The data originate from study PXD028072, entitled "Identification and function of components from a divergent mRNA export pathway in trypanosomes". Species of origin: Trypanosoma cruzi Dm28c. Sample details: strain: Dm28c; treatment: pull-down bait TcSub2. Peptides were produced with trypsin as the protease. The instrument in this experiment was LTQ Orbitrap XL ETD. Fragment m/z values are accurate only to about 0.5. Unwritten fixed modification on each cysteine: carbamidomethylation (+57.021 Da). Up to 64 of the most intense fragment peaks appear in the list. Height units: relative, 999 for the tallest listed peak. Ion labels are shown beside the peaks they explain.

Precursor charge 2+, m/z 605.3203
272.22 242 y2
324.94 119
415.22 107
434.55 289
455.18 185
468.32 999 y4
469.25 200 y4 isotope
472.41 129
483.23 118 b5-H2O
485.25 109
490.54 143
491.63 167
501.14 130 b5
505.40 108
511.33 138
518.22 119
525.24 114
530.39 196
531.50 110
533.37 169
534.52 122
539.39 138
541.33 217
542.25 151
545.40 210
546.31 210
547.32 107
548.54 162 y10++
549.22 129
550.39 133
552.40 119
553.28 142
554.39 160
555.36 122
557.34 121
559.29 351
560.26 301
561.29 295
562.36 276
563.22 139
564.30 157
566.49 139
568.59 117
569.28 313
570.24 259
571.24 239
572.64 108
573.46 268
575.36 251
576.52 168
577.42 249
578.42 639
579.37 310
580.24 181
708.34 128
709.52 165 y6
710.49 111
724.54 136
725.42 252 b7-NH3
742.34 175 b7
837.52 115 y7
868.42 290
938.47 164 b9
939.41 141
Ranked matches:
- NNGSQLQPVPR [99%]
PTMs: none
Chemical formula: C50H84N18O17
Calculated monoisotopic mass: 1208.6262 Da
Error: -0.1 ppm
Intensity explained: 22%
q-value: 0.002
Protein's organism: Trypanosoma cruzi
Precursor neutral mass: 1208.626 Da
Residues whose order the peaks leave open: N2-S4, L6-Q7, P8-V9, P10-R11